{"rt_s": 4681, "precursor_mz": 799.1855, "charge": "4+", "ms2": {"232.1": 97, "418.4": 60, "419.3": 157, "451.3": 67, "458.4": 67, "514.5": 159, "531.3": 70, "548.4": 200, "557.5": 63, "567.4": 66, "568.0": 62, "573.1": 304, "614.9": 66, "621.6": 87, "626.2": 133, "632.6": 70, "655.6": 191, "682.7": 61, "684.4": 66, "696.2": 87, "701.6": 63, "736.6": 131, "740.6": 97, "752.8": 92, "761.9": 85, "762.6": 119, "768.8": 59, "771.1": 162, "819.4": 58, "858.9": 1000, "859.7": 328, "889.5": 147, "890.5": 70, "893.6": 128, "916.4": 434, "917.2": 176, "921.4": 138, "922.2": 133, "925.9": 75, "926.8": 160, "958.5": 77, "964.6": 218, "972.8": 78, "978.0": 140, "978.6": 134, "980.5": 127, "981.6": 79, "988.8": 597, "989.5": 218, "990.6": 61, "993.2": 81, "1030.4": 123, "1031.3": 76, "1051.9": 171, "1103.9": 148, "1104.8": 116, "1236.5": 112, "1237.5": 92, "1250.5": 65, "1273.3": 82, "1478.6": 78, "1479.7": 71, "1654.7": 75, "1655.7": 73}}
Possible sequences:
1. [iTRAQ8plex]-LLDNEVFDLDPDLQEPSQITK[iTRAQ8plex]R: 0.99
Mods: an iTRAQ 8-plex tag on the N-terminus and an iTRAQ 8-plex tag on K21 | Calculated mass: 3192.7128 Da | Precursor error: +0.0 ppm | Explained intensity: 41% | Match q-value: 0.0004 | Protein: TBC1 domain family, member 8 (Tbc1d8, F1LWZ7) | Precursor neutral mass: 3192.713 Da
Fragment matches: y(7)++ = 567.4, y(9)++ = 696.2, y(10)++ = 752.8, y(12)++ = 858.9, y(12)+++ = 573.1, y(13)++ = 916.4, y(14)++ = 972.8, y(15)++ = 1030.4, y(16)++ = 1103.9, b(1) = 418.4, b(2) = 531.3, b(5) = 889.5, b(6) = 988.8, b(8) = 1250.5, b(10) = 1478.6, b(13)-H2O++ = 893.6, b(5) isotope = 890.5, b(10) isotope = 1479.7

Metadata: The sample is from Rattus rattus. Experimental condition: material: INS-1E insulinoma cells; strain: INS-1E. Protease used: trypsin. Setup: LTQ Orbitrap Velos, CID. The fragment scans are low resolution (about ±0.5 m/z).